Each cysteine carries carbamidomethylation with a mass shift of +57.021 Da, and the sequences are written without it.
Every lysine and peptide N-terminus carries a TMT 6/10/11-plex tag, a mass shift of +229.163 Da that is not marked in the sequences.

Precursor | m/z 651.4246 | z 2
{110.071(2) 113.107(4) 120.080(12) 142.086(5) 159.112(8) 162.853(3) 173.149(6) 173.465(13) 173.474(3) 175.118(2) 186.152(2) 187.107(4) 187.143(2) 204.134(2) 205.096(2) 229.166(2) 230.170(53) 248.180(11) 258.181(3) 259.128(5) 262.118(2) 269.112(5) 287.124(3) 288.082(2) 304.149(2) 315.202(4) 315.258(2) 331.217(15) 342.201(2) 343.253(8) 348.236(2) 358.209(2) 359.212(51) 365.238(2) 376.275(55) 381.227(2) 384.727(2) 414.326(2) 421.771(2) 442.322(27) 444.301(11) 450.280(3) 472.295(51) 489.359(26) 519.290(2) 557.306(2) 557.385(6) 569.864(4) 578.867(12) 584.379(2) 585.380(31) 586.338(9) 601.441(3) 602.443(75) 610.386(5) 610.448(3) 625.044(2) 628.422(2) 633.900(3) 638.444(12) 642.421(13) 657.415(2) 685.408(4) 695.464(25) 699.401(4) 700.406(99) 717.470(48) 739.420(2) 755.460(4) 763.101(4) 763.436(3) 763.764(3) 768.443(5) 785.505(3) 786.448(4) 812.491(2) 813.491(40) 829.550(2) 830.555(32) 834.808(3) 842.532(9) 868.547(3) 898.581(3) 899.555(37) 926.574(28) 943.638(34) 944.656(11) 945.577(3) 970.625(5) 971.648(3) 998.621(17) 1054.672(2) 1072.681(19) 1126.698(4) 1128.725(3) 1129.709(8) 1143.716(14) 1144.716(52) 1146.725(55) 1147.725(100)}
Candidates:
#1 EILDILK (low)
#2 ELIDLLK (low)
I/L variants: identical fragment masses.
Observed mass: 1300.835 Da
Explained peaks (top candidate):
cleaved tag	230.170
a1	331.217
int(ILD)	342.201
b1	359.212
y1	376.275
a2	444.301
b2	472.295
y2	489.359
a3	557.385
b3	585.380
y3	602.443
precursor-H2O^2+	642.421
b4	700.406
y4	717.470
b5	813.491
y5	830.555
a6	898.581
b6	926.574
y6	943.638

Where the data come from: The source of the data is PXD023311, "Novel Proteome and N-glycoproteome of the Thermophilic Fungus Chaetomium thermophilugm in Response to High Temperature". Source species: Thermochaetoides thermophila. Conditions of this sample: strain: CGMCC 3.17990; material: mycelium; medium: CCM medium; time: 3 days growth; temperature: 30, 50 and 55 °C mixed in one TMT set; fraction: 7. Protein digestion was performed with trypsin. The fragmentation method was HCD, and the measurements were made on Q Exactive Plus.